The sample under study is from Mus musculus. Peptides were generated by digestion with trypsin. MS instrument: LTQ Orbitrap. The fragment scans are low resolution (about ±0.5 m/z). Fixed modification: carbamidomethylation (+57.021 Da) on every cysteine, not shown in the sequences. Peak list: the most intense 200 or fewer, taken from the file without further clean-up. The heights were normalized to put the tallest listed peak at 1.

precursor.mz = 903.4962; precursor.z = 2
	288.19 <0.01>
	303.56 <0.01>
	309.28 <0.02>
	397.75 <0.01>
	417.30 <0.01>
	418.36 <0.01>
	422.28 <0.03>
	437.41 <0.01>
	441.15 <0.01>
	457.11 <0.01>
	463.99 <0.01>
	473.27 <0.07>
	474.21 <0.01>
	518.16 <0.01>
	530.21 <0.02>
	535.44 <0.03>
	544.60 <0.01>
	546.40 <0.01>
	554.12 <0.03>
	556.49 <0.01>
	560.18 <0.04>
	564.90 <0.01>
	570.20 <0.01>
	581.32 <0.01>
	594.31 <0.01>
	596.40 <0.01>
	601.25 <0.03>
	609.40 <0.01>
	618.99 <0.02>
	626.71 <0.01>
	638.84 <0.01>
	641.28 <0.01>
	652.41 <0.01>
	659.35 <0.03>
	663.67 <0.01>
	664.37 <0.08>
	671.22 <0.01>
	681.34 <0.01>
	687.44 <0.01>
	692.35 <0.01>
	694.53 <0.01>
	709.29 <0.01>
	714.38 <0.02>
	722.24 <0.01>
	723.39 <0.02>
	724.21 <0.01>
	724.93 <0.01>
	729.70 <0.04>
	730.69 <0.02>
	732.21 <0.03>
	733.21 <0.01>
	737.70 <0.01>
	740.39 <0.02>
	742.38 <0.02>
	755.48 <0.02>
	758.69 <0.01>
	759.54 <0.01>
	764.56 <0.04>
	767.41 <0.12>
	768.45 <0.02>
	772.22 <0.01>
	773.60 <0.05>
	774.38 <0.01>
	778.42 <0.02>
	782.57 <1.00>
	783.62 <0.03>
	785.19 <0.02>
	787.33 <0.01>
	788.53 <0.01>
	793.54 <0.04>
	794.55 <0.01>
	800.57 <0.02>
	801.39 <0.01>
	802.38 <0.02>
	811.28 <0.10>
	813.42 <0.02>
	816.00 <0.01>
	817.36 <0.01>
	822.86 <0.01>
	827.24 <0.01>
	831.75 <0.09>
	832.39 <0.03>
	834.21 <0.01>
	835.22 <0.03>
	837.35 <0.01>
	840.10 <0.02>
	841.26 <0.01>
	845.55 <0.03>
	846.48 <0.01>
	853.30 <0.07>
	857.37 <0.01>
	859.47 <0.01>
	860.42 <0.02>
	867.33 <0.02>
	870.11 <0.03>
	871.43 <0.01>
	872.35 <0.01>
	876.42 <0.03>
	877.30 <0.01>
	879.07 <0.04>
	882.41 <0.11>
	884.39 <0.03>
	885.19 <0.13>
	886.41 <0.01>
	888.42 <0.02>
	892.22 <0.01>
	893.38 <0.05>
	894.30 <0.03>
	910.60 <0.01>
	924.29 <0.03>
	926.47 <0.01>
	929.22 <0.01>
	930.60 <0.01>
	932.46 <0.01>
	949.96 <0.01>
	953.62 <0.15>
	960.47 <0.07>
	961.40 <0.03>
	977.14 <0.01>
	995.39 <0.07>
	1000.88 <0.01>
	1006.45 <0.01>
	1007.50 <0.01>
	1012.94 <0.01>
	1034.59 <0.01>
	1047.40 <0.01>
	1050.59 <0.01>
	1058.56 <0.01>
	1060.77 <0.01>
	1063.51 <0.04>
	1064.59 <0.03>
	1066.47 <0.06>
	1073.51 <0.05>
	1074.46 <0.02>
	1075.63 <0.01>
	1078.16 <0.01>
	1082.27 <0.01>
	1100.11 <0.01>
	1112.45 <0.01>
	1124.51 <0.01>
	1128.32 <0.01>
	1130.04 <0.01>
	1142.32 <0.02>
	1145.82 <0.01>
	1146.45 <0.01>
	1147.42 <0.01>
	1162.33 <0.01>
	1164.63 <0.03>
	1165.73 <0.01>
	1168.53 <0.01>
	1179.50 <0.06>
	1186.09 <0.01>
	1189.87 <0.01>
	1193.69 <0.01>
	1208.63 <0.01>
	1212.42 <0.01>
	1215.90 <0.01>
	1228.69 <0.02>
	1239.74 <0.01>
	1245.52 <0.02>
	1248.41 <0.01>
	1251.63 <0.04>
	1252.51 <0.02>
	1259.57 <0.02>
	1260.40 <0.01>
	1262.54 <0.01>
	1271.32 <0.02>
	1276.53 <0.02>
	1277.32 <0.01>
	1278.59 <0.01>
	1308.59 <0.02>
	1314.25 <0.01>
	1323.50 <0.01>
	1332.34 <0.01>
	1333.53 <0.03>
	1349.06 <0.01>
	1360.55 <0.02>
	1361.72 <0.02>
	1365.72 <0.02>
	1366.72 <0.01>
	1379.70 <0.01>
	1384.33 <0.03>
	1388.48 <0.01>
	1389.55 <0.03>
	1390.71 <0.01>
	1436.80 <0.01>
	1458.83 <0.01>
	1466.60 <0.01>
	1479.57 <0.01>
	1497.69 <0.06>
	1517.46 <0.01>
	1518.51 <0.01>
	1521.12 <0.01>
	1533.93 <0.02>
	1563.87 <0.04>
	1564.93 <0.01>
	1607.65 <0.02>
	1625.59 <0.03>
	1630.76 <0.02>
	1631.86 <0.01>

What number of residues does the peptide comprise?
17 residues long.

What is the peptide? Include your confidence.
  GSQPAGELLAAFELIQR(+6.02)	almost certain, 99%

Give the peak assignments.
422.28 = y_3, 535.44 = y_4, 664.37 = y_5, 740.39 = b_8, 767.41 = y_14^2, 811.28 = y_6, 831.75 = y_15^2, 835.22 = b_9-H2O, 853.30 = b_9, 882.41 = y_7, 924.29 = b_10, 953.62 = y_8, 995.39 = b_11, 1066.47 = y_9, 1142.32 = b_12, 1179.50 = y_10, 1271.32 = b_13, 1497.69 = b_15, 1533.93 = y_14, 1625.59 = b_16

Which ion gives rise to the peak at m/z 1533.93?
For m/z 1533.93, the assignment is y_14: the last 14 residues (PAGELLAAFELIQR), charge 1+.

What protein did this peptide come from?
Dysferlin (Dysf, Q9ESD7), residues 1273 to 1289.

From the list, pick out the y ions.
y3, y4, y5, y6, y7, y8, y9, y10, y14 and y15.